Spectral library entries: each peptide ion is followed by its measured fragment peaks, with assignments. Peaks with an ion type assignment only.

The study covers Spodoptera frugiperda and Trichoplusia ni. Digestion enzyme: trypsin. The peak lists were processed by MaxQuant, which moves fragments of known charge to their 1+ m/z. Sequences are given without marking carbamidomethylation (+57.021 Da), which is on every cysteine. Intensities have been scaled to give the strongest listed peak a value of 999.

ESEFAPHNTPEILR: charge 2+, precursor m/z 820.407
120.0813 35 F immonium
175.1192 98 y(1)
199.0719 33 b(2)-H2O
207.1254 15 int. PH-CO
217.0829 21 b(2)
235.1193 67 int. PH
252.1096 14 int. HN
277.1194 16 int. EF
328.1145 77 b(3)-H2O
346.1259 49 b(3)
364.1523 15 int. SEF
401.2904 15 y(3)
475.1851 12 b(4)-H2O
493.1982 16 b(4)
529.7945 14 y(9)-H2O^2
574.3192 14 y(10)^2
627.3806 108 y(5)
728.4294 75 y(6)
842.4745 199 y(7)
979.5314 125 y(8)
1059.5674 52 y(9)-NH3
1076.5851 999 y(9)
1147.6187 130 y(10)
P(correct): 99%

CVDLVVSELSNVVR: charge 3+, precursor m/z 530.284
175.1191 136 y(1)
189.0873 29 int. SE-CO
199.0709 54 int. SE-H2O
201.1231 28 int. LS
213.1613 14 int. LV
217.0820 129 int. SE
229.1174 60 int. DL
232.1124 96 a(2)
260.1071 99 b(2)
274.1869 93 y(2)
301.1520 25 int. SNV
328.1868 80 int. VDL
344.2111 16 y(6)^2
373.2559 58 y(3)
375.1334 340 b(3)
427.2557 50 int. VDLV
460.2220 83 a(4)
470.2711 23 y(4)-NH3
487.2991 255 y(4)
488.2191 446 b(4)
557.3105 22 y(5)-NH3
559.2913 83 a(5)
574.3312 999 y(5)
587.2871 408 b(5)
687.4164 619 y(6)
755.3733 55 b(7)-H2O
798.4418 22 y(7)-H2O
816.4578 223 y(7)
884.4236 20 b(8)-H2O
903.4920 587 y(8)
1002.5634 28 y(9)
P(correct): 99%

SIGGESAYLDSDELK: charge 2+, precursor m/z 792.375
129.1019 31 y(1)-H2O
136.0759 212 Y immonium
147.1124 64 y(1)
173.1288 999 a(2)
201.1234 161 b(2)
244.0941 50 int. GGE
258.1457 57 b(3)
260.1979 51 y(2)
591.2986 210 y(5)
706.3223 219 y(6)
819.4111 406 y(7)
982.4777 627 y(8)
1053.5165 322 y(9)
1140.5311 307 y(10)
1269.5742 64 y(11)
1326.6130 55 y(12)
1383.6251 723 y(13)
P(correct): 99%

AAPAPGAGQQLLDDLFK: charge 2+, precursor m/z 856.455
120.0806 20 F immonium
129.1018 10 y(1)-H2O
141.1022 72 int. AP-CO
147.1135 27 y(1)
155.0814 20 int. PG
169.0974 72 int. AP
226.1196 55 int. APG
240.1344 126 b(3)
283.1412 15 int. PGAG
283.1779 17 a(4)
294.1820 51 y(2)
311.1711 20 b(4)
407.2667 23 y(3)
411.2009 23 int. PGAGQ
522.2942 55 y(4)
637.3250 26 y(5)
692.8679 17 y(13)-NH3^2
750.4035 26 y(6)
785.4144 51 y(15)^2
863.4858 84 y(7)
991.5431 28 y(8)
1176.6367 97 y(10)
1247.6711 50 y(11)
1304.6841 116 y(12)
1401.7408 999 y(13)
1472.7938 42 y(14)
P(correct): 99%

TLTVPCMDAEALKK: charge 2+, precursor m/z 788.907
173.1289 35 int. TV-CO
187.1444 135 a(2)
201.1233 13 int. TV
215.1393 121 b(2)
258.0907 31 int. PC
275.2079 16 y(2)
298.1764 278 b(3)-H2O
316.1870 139 b(3)
389.1321 17 int. PCM
397.2451 81 b(4)-H2O
459.3281 25 y(4)
504.1582 49 int. PCMD
575.1944 16 int. PCMDA
588.3726 10 y(5)
631.3229 12 y(11)^2
659.4086 39 y(6)
704.2401 45 int. PCMDAE
774.4402 23 y(7)
905.4728 49 y(8)
1065.5052 64 y(9)
1162.5601 999 y(10)
1261.6262 48 y(11)
1362.6761 71 y(12)
P(correct): 99%

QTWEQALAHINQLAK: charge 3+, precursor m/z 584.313
129.1019 129 y(1)-H2O
130.0862 103 y(1)-NH3
147.1126 331 y(1)
159.0921 999 W immonium
185.1277 80 int. AL
212.1032 170 b(2)-H2O
213.0874 91 b(2)-NH3
230.1143 118 b(2)
316.1308 135 int. WE
356.1940 101 int. INQ
412.2451 445 y(7)^2
447.7597 124 y(8)^2
573.3362 285 y(5)
603.8621 146 y(11)^2
686.4171 330 y(6)
803.4227 107 y(14)-NH3^2
823.4771 414 y(7)
894.5197 523 y(8)
910.4266 107 b(8)-H2O
1007.6003 338 y(9)
1078.6385 312 y(10)
1189.6730 543 y(11)-NH3
1206.6731 106 y(11)
1317.7297 410 y(12)-H2O
1335.7452 722 y(12)
1402.6907 525 b(12)-H2O
1504.7936 310 y(13)-NH3
1521.8024 400 y(13)
P(correct): 99%